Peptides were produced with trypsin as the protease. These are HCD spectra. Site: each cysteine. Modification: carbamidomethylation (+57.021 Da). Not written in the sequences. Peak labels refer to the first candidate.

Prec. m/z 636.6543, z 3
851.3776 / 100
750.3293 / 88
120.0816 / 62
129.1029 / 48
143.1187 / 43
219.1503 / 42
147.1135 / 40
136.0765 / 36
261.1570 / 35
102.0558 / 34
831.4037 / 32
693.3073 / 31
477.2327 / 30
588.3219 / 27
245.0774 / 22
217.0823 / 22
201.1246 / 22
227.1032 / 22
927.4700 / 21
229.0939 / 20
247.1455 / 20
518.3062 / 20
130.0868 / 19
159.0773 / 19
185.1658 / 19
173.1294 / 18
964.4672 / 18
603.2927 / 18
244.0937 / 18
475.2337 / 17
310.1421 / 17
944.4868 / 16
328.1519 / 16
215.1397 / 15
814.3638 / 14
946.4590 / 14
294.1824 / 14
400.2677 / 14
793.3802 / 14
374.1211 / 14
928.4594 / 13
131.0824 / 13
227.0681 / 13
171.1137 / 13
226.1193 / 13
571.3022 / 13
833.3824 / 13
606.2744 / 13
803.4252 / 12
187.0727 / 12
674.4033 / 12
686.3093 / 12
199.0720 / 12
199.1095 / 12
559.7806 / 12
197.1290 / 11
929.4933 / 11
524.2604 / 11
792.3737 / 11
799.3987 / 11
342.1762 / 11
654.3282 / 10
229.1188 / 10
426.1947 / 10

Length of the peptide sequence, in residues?
It has 18 residues.

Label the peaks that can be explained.
102.06 -> imm E | 120.08 -> imm F | 129.10 -> y1-H2O | 130.09 -> y1-NH3 | 131.08 -> y2^2+ | 143.12 -> internal IG-CO | 147.11 -> y1 | 159.08 -> internal TG | 171.11 -> internal IG | 187.07 -> internal AD | 197.13 -> internal LT-H2O | 199.07 -> internal SE-H2O | 201.12 -> internal DL-CO | 215.14 -> internal LT | 217.08 -> internal SE | 219.15 -> a2 | 229.09 -> internal NN | 229.12 -> internal DL | 244.09 -> internal EN | 247.15 -> b2 | 261.16 -> y2 | 342.18 -> internal NNI | 426.19 -> y8^2+ | 475.23 -> b4 | 477.23 -> y4 | 588.32 -> b5 | 606.27 -> y5 | 693.31 -> y6 | 750.33 -> y7 | 831.40 -> b8 | 851.38 -> y8 | 927.47 -> b9-NH3 | 944.49 -> b9 | 946.46 -> y9-H2O | 964.47 -> y9

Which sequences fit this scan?
VFNNIGADLLTGSESENK (prob. 99%)

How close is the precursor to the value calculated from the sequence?
The expected m/z is 636.6497, making the error +7.2 ppm.

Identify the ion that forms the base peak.
You are looking at y8 at m/z 851.3776, which corresponds to the last 8 residues (TGSESENK), charge 1+.

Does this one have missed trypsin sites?
None.

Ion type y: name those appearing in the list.
y1, y2, y4, y5, y6, y7, y8 and y9.